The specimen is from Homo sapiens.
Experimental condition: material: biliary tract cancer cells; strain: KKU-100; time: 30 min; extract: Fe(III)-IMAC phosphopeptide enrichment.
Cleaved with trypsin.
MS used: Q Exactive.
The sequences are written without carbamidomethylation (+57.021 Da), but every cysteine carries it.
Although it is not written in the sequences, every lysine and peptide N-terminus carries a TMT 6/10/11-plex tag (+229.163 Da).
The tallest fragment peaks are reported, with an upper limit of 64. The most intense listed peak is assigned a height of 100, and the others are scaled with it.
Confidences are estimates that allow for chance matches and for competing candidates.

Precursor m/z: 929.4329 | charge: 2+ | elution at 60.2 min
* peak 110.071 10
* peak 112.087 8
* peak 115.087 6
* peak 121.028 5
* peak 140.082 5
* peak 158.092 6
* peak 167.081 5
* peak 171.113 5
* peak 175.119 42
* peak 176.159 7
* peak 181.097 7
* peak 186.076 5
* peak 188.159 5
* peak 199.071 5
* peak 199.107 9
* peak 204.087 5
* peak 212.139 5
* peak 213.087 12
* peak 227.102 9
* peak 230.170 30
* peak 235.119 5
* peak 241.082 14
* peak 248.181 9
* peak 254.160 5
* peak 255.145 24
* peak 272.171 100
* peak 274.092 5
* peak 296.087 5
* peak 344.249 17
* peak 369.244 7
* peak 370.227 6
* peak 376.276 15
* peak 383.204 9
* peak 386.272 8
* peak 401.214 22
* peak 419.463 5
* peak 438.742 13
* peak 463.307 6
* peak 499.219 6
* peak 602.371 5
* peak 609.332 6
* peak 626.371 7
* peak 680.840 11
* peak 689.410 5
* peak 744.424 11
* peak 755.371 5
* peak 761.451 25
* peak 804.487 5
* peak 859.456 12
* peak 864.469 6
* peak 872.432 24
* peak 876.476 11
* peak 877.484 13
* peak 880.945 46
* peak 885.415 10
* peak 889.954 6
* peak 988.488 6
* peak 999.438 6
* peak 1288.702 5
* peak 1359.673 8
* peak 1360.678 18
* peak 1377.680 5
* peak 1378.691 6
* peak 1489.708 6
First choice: RLFDDEAS[+79.9663]VDEPR
Confidence: near certain
PTMs: phosphorylation on S8 | Molecular formula: C73[13C]4H122N20[15N]O30P | Calculated mass: 1856.8509 Da | Matched intensity: 49% | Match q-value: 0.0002 | Species: Homo sapiens
Assigned peaks:
* peak 110.071 10 n/a
* peak 112.087 8 imm R-NH3
* peak 115.087 6 n/a
* peak 121.028 5 n/a
* peak 140.082 5 n/a
* peak 158.092 6 y(1)-NH3
* peak 167.081 5 n/a
* peak 171.113 5 n/a
* peak 175.119 42 y(1)
* peak 176.159 7 n/a
* peak 181.097 7 n/a
* peak 186.076 5 n/a
* peak 188.159 5 n/a
* peak 199.071 5 n/a
* peak 199.107 9 int EP-CO
* peak 204.087 5 n/a
* peak 212.139 5 n/a
* peak 213.087 12 n/a
* peak 227.102 9 int EP
* peak 230.170 30 intact tag
* peak 235.119 5 n/a
* peak 241.082 14 n/a
* peak 248.181 9 n/a
* peak 254.160 5 y(2)-H2O
* peak 255.145 24 y(2)-NH3
* peak 272.171 100 y(2)
* peak 274.092 5 n/a
* peak 296.087 5 n/a
* peak 344.249 17 n/a
* peak 369.244 7 n/a
* peak 370.227 6 n/a
* peak 376.276 15 n/a
* peak 383.204 9 y(3)-H2O
* peak 386.272 8 b(1)
* peak 401.214 22 y(3)
* peak 419.463 5 n/a
* peak 438.742 13 n/a
* peak 463.307 6 n/a
* peak 499.219 6 y(4)-NH3
* peak 602.371 5 n/a
* peak 609.332 6 n/a
* peak 626.371 7 n/a
* peak 680.840 11 n/a
* peak 689.410 5 n/a
* peak 744.424 11 b(4)-NH3
* peak 755.371 5 y(7)-H3PO4
* peak 761.451 25 b(4)
* peak 804.487 5 n/a
* peak 859.456 12 b(5)-NH3
* peak 864.469 6 n/a
* peak 872.432 24 n/a
* peak 876.476 11 b(5)
* peak 877.484 13 n/a
* peak 880.945 46 n/a
* peak 885.415 10 n/a
* peak 889.954 6 n/a
* peak 988.488 6 b(6)-NH3
* peak 999.438 6 y(9)-H3PO4
* peak 1288.702 5 n/a
* peak 1359.673 8 b(10)-H3PO4
* peak 1360.678 18 n/a
* peak 1377.680 5 n/a
* peak 1378.691 6 n/a
* peak 1489.708 6 n/a